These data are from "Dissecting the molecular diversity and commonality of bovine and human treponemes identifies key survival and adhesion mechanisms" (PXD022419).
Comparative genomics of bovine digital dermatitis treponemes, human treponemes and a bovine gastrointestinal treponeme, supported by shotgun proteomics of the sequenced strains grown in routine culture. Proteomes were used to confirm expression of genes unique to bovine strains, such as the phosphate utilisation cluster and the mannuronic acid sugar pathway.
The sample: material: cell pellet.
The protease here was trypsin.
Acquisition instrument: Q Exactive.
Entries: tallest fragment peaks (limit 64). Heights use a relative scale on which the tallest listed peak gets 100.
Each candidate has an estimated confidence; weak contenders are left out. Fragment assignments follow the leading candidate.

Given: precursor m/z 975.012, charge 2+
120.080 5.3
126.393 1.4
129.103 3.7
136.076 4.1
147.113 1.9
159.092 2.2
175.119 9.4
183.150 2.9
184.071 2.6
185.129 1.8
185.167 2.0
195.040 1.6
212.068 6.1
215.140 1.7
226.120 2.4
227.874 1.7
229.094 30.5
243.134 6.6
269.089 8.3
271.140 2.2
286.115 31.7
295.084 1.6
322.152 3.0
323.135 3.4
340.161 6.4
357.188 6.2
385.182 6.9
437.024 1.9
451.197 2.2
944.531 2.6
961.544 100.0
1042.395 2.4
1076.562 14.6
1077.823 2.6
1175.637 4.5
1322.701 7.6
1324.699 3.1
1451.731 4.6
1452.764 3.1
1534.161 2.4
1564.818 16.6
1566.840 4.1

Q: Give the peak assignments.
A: 175.119 -> y1; 961.544 -> y8; 1076.562 -> y9; 1175.637 -> y10; 1322.701 -> y11; 1451.731 -> y12; 1564.818 -> y13; 229.094 -> b2; 286.115 -> b3; 385.182 -> b4; 944.531 -> y8-NH3; 212.068 -> b2-NH3; 269.089 -> b3-NH3; 357.188 -> a4; 215.140 -> internal-LE-CO; 243.134 -> internal-LE; 271.140 -> internal-NGV; 120.080 -> Imm-F; 136.076 -> Imm-Y

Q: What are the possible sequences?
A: NNGVLEFVDPISNLVYR
Assignment confidence: 99%

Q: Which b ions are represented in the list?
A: b2, b3 and b4.

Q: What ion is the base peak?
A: The signal at m/z 961.544 corresponds to y8, namely the last 8 residues (PISNLVYR), charge 1+.